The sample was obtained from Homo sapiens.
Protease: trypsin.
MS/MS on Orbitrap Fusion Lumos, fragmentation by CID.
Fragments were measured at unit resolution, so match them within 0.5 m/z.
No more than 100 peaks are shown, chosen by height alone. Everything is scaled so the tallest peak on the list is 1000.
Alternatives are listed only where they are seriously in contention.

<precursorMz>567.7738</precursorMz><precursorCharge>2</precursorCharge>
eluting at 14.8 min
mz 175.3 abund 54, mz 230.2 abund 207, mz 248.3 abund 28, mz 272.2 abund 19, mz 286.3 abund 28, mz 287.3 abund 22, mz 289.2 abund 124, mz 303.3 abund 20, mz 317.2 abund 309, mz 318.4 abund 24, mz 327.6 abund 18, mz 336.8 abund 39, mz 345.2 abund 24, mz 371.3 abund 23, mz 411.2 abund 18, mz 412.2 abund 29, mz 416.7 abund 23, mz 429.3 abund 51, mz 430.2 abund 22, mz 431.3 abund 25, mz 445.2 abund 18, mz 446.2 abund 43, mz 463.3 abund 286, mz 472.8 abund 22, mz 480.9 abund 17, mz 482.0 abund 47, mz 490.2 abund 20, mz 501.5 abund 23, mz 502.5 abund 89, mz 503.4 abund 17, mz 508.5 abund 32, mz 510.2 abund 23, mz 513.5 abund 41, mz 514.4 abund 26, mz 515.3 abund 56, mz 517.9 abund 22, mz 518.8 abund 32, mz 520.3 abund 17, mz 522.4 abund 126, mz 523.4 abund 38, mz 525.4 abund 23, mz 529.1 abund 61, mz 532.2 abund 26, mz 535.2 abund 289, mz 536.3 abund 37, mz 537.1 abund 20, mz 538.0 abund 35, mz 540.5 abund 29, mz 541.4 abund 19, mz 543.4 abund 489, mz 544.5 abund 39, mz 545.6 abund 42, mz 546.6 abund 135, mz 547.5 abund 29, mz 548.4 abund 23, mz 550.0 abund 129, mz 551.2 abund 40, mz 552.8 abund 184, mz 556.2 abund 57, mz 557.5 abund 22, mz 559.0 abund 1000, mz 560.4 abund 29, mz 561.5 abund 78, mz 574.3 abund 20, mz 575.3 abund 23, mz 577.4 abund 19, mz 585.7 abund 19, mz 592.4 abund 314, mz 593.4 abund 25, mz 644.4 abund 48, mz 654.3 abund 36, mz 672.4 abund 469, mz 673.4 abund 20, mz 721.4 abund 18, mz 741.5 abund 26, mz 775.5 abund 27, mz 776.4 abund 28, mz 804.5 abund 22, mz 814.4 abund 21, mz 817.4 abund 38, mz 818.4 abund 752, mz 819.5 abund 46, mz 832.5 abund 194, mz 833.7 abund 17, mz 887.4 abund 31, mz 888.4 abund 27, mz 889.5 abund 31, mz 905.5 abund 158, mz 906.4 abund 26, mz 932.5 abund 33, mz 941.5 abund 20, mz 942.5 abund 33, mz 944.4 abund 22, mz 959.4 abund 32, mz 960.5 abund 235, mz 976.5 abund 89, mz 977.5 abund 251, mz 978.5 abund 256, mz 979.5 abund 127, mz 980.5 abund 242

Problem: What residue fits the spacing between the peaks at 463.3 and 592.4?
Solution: Spacing 129.1 -> glutamate (E), residue mass 129.0.

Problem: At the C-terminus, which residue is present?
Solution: Arginine, R.

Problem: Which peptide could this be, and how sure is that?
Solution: (+229.16)-SPEEC(+57.02)QR (99%)

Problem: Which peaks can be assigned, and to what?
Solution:
y1	175.3
y2	303.3
y3	463.3
y4	592.4
y6	818.4
b1	317.2
b3	543.4
b4	672.4
b5	832.5
b6	960.5
y2-17	286.3
y4-18	574.3
y4-17	575.3
b3-18	525.4
b5-18	814.4
b6-18	942.5
a1	289.2
a3	515.3
a5	804.5
parent-18^2+	559.0
b3 M+1	544.5
y4 M+1	593.4
b4 M+1	673.4
y6 M+1	819.5
b5 M+1	833.7

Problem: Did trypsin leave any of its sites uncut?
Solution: No, none.